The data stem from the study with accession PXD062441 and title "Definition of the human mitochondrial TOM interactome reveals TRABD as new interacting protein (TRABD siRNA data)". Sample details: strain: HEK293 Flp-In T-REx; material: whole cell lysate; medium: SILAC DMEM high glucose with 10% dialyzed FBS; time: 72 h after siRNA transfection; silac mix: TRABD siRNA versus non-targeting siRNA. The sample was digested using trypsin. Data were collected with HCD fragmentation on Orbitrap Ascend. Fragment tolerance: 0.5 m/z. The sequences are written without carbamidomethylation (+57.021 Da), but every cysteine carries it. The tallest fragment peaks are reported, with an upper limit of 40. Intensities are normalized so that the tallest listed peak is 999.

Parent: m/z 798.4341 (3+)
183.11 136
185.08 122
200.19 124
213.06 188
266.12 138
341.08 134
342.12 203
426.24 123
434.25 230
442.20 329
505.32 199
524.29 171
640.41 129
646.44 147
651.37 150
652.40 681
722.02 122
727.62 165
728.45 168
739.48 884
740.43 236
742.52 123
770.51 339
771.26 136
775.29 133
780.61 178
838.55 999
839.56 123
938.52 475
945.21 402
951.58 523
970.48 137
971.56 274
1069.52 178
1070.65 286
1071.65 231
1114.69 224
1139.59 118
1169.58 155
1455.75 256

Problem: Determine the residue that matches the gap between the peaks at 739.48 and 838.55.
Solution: The residue mass of valine (V) is 99.07, which matches the gap of 99.07.

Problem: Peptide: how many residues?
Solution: It contains 23 residues.

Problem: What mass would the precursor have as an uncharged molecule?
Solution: Subtract 1.00728 from the m/z and multiply the result by 3: 2392.280 Da.

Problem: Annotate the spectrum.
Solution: {"266.12": "y2-H2O", "341.08": "y3", "434.25": "b9(2+)", "442.20": "y4", "505.32": "b5", "640.41": "b13(2+)", "652.40": "y6", "722.02": "b14(2+)", "728.45": "y13(2+)", "739.48": "y7", "740.43": "y7 M+1", "742.52": "a8", "770.51": "b8", "838.55": "y8", "839.56": "y8 M+1", "938.52": "b10", "945.21": "y18(2+)", "951.58": "y9", "1114.69": "y10", "1455.75": "y13"}

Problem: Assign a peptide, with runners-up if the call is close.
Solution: {"ASK[+8.0142]PLPPAPAPDEYLVSPITGEK[+8.0142]": "high, 99%"}

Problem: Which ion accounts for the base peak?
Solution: The peak at m/z 838.55 is assigned to y8, which represents the last 8 residues (VSPITGEK), charge 1+.

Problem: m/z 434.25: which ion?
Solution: m/z 434.25 = b9(2+); the first 9 residues (ASKPLPPAP), charge 2+.